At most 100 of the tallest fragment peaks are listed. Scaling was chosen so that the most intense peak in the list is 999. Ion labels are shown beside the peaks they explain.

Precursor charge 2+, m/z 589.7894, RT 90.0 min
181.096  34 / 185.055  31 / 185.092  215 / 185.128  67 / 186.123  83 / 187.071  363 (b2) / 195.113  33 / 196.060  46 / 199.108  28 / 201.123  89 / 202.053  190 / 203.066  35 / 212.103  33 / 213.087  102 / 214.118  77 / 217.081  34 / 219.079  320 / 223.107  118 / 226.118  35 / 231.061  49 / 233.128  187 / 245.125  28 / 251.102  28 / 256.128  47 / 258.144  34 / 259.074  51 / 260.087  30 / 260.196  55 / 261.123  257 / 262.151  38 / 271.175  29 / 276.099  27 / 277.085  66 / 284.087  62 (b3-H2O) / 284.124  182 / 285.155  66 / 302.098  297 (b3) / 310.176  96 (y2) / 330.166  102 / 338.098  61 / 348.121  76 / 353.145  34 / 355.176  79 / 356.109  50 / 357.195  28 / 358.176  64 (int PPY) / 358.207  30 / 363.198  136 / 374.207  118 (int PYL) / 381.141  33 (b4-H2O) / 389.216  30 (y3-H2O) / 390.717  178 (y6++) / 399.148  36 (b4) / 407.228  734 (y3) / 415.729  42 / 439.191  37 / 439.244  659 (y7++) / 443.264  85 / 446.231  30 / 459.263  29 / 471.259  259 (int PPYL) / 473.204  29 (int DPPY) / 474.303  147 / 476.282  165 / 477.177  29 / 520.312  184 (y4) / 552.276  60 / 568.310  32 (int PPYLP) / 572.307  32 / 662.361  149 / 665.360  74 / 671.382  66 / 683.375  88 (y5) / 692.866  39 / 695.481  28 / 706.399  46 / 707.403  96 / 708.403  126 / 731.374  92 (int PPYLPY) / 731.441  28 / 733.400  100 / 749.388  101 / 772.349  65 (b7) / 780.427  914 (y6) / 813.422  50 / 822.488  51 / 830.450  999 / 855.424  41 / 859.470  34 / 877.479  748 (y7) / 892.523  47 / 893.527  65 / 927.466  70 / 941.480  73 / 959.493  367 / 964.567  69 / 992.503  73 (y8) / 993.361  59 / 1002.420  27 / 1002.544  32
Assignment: ADDPPYLPYK (prob. 0.99)
PTMs: none
Precursor mass error: -1.1 ppm
Intensity explained: 43%
Backbone bonds with an ion: 7 of 9
Source protein: Alpha oxoglutarate ferredoxin oxidoreductase, alpha subunit (CT0163, Q8KG07)
Observed mass: 1177.564 Da
Order taken from the database: A1-D2, Y9-K10
Further peaks fit a co-eluting peptide: AM[Oxidation]EPAWITSR, 2+, precursor 589.29. Ions: b2 219.079, y2 262.151, b3 348.121, y3 363.198, y4 476.282, y5 662.361, y6 733.400, y7 830.450, y8 959.493

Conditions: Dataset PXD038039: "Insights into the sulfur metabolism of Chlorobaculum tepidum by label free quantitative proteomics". The sample under study is from Chlorobaculum tepidum TLS. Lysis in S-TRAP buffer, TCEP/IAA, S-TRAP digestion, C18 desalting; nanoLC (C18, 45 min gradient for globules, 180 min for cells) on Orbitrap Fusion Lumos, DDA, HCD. Recorded for this sample: material: whole cell lysate; time: 40 hours post incubation. The protein sample was treated with trypsin for digestion. Fragmentation used: HCD.